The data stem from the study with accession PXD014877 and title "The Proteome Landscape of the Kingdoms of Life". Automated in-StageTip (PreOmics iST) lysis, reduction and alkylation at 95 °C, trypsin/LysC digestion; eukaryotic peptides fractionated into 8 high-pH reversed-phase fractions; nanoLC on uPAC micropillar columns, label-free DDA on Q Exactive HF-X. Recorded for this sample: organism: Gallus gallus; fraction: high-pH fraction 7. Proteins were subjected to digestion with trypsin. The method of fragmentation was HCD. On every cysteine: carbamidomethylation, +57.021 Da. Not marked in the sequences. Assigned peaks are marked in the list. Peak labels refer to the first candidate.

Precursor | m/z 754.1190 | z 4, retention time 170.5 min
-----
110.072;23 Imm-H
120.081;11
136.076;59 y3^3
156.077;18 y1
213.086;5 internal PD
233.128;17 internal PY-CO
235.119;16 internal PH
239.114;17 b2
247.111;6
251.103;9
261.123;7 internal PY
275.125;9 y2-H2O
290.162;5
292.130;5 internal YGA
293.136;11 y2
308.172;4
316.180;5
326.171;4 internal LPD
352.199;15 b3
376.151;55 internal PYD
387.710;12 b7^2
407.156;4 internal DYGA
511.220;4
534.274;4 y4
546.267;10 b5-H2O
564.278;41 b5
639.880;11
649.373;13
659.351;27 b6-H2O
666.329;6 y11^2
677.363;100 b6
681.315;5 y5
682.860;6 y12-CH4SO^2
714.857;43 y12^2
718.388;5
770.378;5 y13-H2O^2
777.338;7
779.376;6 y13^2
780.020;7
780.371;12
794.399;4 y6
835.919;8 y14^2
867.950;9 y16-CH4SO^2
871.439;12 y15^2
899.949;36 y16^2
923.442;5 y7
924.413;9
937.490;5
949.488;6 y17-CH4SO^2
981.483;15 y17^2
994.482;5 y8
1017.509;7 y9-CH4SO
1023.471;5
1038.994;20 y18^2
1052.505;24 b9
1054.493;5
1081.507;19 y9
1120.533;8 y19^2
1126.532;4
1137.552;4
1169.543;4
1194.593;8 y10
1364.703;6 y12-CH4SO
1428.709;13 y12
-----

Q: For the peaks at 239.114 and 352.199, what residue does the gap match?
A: For a gap of 113.085, the match is leucine or isoleucine (L/I), with residue mass 113.084.

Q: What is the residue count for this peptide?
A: The peptide is 26 residues long.

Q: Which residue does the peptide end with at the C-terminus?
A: That is histidine (H).

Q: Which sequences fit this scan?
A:
#1 HTLPDLPYDYGALEPHISAEIM[+15.9949]QLHH: 99%

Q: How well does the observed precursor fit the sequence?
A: Referenced to the computed m/z of 754.1183, the error is +1.0 ppm.

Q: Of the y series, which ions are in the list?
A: y1, y2, y3, y4, y5, y6, y7, y8, y9, y10, y11, y12, y13, y14, y15, y16, y17, y18 and y19.

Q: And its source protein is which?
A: Superoxide dismutase (MNSOD, Q9DDJ1, Gallus gallus), residues 28 to 53 (shared; other genes: 2).